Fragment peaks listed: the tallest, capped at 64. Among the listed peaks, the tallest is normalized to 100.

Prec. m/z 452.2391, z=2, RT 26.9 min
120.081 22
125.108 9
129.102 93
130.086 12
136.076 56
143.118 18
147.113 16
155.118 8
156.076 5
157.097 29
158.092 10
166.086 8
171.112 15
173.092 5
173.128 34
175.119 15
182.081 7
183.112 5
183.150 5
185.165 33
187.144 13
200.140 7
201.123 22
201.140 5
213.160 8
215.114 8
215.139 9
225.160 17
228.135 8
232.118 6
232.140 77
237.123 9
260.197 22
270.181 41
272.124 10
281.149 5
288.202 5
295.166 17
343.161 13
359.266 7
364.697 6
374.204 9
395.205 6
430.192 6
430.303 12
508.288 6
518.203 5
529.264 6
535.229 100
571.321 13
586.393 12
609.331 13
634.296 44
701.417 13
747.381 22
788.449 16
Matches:
  GVLVGMDGR | 99%
Modified residues: none
Theoretical neutral mass: 902.4644 Da
Precursor error: -0.8 ppm
Explained intensity: 48%
Cleavages seen: 5 of 8
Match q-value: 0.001
Protein: PDZK1-interacting protein 1 (Pdzk1ip1, Q9CQH0)
Position in protein: 74-82
Termini: one end was not made by the enzyme
Residues the ladder does not order: G1-V2, G5-D7
Fragment ions:
120.081 22 ?
125.108 9 ?
129.102 93 a2
130.086 12 ?
136.076 56 ?
143.118 18 ?
147.113 16 ?
155.118 8 ?
156.076 5 ?
157.097 29 b2
158.092 10 y1-NH3
166.086 8 ?
171.112 15 ?
173.092 5 ?
173.128 34 ?
175.119 15 y1
182.081 7 ?
183.112 5 ?
183.150 5 ?
185.165 33 int. VL-CO
187.144 13 ?
200.140 7 ?
201.123 22 ?
201.140 5 ?
213.160 8 int. VL
215.114 8 y2-NH3
215.139 9 ?
225.160 17 ?
228.135 8 ?
232.118 6 ?
232.140 77 y2
237.123 9 ?
260.197 22 ?
270.181 41 b3
272.124 10 ?
281.149 5 ?
288.202 5 ?
295.166 17 ?
343.161 13 ?
359.266 7 ?
364.697 6 ?
374.204 9 ?
395.205 6 ?
430.192 6 ?
430.303 12 ?
508.288 6 ?
518.203 5 y5-NH3
529.264 6 ?
535.229 100 y5
571.321 13 ?
586.393 12 ?
609.331 13 ?
634.296 44 y6
701.417 13 ?
747.381 22 y7
788.449 16 ?

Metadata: The sample is from Mus musculus. Sample details: material: kidney mitochondrial membranes; genotype: Ndufs4 knockout (-/-); health: Leigh syndrome model; time: age 4-5 weeks. Protein digestion was performed with trypsin. The peptide ions were fragmented by HCD; the mass spectrometer was Q Exactive HF.